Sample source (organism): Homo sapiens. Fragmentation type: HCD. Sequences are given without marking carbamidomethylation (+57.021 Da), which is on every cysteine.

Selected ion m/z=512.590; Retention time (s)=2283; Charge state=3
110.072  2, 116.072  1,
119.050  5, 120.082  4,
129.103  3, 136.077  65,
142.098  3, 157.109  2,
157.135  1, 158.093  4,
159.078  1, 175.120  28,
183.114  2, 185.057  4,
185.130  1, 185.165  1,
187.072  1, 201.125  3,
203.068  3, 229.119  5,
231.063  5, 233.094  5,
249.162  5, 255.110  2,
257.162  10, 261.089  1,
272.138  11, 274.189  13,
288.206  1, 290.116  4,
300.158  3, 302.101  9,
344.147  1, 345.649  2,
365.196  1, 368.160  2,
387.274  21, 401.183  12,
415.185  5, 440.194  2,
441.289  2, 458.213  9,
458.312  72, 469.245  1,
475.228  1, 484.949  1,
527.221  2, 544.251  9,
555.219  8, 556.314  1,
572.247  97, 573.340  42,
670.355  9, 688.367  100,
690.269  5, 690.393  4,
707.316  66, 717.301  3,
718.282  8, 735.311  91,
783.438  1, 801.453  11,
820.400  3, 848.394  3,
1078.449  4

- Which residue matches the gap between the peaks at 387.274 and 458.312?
  Here the gap is 71.038, a match for alanine (A) with its residue mass of 71.037.

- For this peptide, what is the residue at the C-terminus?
  R, that is, arginine.

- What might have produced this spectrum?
    RDEGNYLDDALVR, probability 0.99

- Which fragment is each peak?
  175.12 y1; 274.19 y2; 387.27 y3; 458.31 y4; 573.34 y5; 688.37 y6; 801.45 y7; 272.14 b2; 401.18 b3; 572.25 b5; 735.31 b6; 368.16 b6^2+; 848.39 b7; 1078.45 b9; 157.11 y1-18; 158.09 y1-17; 257.16 y2-17; 441.29 y4-17; 556.31 y5-17; 670.36 y6-18; 783.44 y7-18; 255.11 b2-17; 440.19 b4-18; 555.22 b5-17; 717.30 b6-18; 718.28 b6-17; 544.25 a5; 707.32 a6; 820.40 a7; 157.14 internal AL-28; 159.08 internal EG-28; 185.13 internal AL; 187.07 internal EG; 201.13 internal LD-28; 203.07 internal DD-28; 229.12 internal LD; 231.06 internal DD; 300.16 internal DAL; 302.10 internal DEG; 344.15 internal LDD; 415.19 internal LDDA; 136.08 imm(Y)

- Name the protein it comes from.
  Annexin A4 (ANXA4, P09525), residues 160 to 172.